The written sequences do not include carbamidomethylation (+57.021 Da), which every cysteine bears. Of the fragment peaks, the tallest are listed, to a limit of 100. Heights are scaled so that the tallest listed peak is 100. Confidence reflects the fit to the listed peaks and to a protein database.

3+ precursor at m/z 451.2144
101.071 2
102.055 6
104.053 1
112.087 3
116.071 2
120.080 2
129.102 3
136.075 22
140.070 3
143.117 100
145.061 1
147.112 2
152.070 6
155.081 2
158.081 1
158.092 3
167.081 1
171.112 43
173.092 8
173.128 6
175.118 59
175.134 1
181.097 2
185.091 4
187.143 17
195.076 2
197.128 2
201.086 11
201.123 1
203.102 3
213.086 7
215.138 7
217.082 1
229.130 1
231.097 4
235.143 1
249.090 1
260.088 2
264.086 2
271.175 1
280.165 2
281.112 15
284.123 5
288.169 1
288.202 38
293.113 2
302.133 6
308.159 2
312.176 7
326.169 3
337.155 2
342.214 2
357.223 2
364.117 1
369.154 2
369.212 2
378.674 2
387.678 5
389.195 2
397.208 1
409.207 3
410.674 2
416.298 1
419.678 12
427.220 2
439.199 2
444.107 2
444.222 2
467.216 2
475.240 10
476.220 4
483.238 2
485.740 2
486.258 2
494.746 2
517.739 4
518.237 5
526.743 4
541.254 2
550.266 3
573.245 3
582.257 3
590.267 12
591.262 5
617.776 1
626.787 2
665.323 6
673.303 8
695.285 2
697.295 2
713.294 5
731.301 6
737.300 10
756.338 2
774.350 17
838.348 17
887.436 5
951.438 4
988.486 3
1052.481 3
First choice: VAETLTM(ox)DYHR (prob. 99%)
Modifications: oxidation on M7
Precursor mass error: -1.8 ppm
Explained intensity: 73%
Backbone bonds with an ion: 10 of 10
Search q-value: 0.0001
Observed mass: 1350.621 Da
Order not shown by the fragments: none
Interpreted peaks:
  175.118 y1
  312.176 y2
  475.240 y3
  590.267 y4
  737.300 y5
  369.154 y5^2
  838.348 y6
  419.678 y6^2
  951.438 y7
  476.220 y7^2
  1052.481 y8
  526.743 y8^2
  591.262 y9^2
  626.787 y10^2
  171.112 b2
  158.092 y1-NH3
  573.245 y4-NH3
  673.303 y5-CH4SO
  337.155 y5-CH4SO^2
  774.350 y6-CH4SO
  387.678 y6-CH4SO^2
  410.674 y6-H2O^2
  887.436 y7-CH4SO
  444.222 y7-CH4SO^2
  467.216 y7-H2O^2
  988.486 y8-CH4SO
  494.746 y8-CH4SO^2
  517.739 y8-H2O^2
  582.257 y9-H2O^2
  617.776 y10-H2O^2
  143.117 a2
  173.092 AE-CO internal
  187.143 TL-CO internal
  197.128 TL-H2O internal
  201.086 AE internal
  203.102 ET-CO internal
  213.086 ET-H2O internal
  215.138 TL internal
  231.097 ET internal
  249.090 TM(ox) internal
  284.123 AET-H2O internal
  302.133 AET internal
  364.117 TM(ox)D internal
  102.055 Imm-E
  104.053 Imm-M
  112.087 Imm-R-NH3
  136.075 Imm-Y

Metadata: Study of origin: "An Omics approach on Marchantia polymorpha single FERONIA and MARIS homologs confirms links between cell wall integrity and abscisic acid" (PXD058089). The sample analysed here came from Marchantia polymorpha. Experimental condition: run type: fraction series; material: thallus with rhizoids; pooled conditions: Tak-1, Tak-2, Mpfer-1, Mpmri-1; extract: strong cation exchange fractionation; fraction: SCX fraction 7. The peptides come from proteins digested with trypsin. Spectra were recorded on Q Exactive Plus using HCD fragmentation.